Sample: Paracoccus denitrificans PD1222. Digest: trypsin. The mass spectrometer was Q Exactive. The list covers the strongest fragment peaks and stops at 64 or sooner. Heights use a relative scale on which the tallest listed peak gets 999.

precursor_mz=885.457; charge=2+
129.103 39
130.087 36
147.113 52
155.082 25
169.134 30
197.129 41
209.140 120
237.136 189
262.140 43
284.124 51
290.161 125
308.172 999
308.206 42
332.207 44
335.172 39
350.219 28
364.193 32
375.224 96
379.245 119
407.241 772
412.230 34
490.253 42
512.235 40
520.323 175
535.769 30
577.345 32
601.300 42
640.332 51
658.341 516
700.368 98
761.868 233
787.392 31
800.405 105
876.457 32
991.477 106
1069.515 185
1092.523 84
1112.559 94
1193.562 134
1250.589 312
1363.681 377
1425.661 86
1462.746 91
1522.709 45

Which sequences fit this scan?
AVHVIGTTGFEPADLDK
Certainty: high

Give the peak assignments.
129.103 (y1-H2O) | 130.087 (y1-NH3) | 147.113 (y1) | 209.140 (internal VH-CO) | 237.136 (internal VH) | 262.140 (y2) | 284.124 (internal PAD) | 290.161 (b3-H2O) | 308.172 (b3) | 350.219 (internal HVI) | 375.224 (y3) | 379.245 (a4) | 407.241 (b4) | 490.253 (y4) | 512.235 (internal PADLD) | 520.323 (b5) | 577.345 (b6) | 640.332 (y6-H2O) | 658.341 (y6) | 787.392 (y7) | 800.405 (y15²⁺) | 876.457 (p-H2O²⁺) | 991.477 (y9) | 1092.523 (y10) | 1193.562 (y11) | 1250.589 (y12) | 1363.681 (y13) | 1462.746 (y14)

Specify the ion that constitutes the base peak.
m/z 308.172, ion b3, the first 3 residues (AVH), charge 1+.

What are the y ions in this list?
y1, y2, y3, y4, y6, y7, y9, y10, y11, y12, y13, y14 and y15.